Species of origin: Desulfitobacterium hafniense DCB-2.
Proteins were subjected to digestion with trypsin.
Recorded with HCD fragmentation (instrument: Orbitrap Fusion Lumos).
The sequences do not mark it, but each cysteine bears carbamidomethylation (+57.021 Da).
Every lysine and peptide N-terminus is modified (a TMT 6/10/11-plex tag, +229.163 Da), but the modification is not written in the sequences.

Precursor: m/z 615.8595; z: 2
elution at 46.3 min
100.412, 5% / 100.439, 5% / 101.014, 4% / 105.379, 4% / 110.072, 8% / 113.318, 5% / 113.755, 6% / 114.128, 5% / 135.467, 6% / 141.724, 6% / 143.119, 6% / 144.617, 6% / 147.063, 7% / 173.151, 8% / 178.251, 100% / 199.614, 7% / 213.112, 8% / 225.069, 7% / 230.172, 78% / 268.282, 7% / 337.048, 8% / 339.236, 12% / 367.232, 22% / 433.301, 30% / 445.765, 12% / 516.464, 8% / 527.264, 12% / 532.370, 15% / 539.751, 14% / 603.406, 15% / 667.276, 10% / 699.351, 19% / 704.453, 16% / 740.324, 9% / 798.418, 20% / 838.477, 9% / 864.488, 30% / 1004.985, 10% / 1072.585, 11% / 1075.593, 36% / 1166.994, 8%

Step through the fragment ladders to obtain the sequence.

Given a precursor m/z of 615.8595 and a charge of 2+, the neutral mass equals 1229.704 Da.

y series, read from the C-terminus, starting from water plus a proton (19.018):
y2 433.301: +414.283 = possibly G + K(+229.16) (order not shown)
y3 532.370: +99.069 = V
y4 603.406: +71.036 = A
y5 704.453: +101.047 = T
y6 864.488: +160.035 = C(+57.02)
Gap from the last y ion to MH+: 366.22 = H with the terminal +229.16

b ions read from the N-terminal end; the starting point is a proton (1.007):
b1 367.232: +366.225 = H with the terminal +229.16
b2 527.264: +160.032 = C(+57.02)
b4 699.351: +172.087 = possibly A + T (order not shown)
b5 798.418: +99.067 = V
Beyond the last b ion, up to the whole peptide (MH+, less water): 414.28 = possibly G + K(+229.16) (order not shown)

These steps get as far as HCTAV<414.283>, leaving the gaps open.

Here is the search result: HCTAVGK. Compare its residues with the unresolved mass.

414.283 Da is GK[+229.1629], whose residues add up to 414.279.
The whole peptide comes to 1229.696 Da, against 1229.704 measured.

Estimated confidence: 98%
Peak assignments: immonium H at 110.072, tag ion at 230.172, a1 at 339.236, b1 at 367.232, y2 at 433.301, b2 at 527.264, y3 at 532.370, y4 at 603.406, b4 at 699.351, y5 at 704.453, b5 at 798.418, y6 at 864.488